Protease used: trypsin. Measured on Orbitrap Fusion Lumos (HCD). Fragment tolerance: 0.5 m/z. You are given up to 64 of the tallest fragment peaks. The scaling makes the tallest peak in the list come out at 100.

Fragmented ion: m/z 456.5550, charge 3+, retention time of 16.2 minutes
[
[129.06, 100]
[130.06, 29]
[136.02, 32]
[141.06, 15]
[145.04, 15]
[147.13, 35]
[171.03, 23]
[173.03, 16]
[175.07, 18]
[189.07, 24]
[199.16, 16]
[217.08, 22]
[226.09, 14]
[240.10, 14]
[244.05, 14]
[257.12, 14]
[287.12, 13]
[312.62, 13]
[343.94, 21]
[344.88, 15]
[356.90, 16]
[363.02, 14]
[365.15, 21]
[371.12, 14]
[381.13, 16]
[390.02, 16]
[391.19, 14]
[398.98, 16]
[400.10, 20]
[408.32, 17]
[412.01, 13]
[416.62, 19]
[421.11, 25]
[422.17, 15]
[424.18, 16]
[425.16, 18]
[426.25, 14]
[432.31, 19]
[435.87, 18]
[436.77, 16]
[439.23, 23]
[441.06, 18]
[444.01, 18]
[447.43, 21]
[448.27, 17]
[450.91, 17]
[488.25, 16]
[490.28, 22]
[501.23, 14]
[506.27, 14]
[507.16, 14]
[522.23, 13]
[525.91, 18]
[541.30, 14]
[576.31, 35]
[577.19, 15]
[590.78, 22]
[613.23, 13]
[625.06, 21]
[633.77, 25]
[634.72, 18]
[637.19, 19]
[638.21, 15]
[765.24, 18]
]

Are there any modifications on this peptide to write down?
The answer is yes: carbamidomethylation on C11.

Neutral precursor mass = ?
1366.643 Da, obtained as 3 × (m/z − 1.00728).

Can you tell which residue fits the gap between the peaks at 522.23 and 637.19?
It works out to 114.96, which fits aspartate (D) (residue mass 115.03).

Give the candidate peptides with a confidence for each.
TDTATLKDTNC(+57.02)K (0.99)

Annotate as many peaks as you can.
y1-H2O 129.06, y10++ 576.31, y1 147.13, y11++ 633.77, y3 421.11, a2 189.07, b2 217.08, b5 or y8++ 490.28, y5 637.19, y9++ 525.91, y6 765.24, b4-H2O 371.12, y4 522.23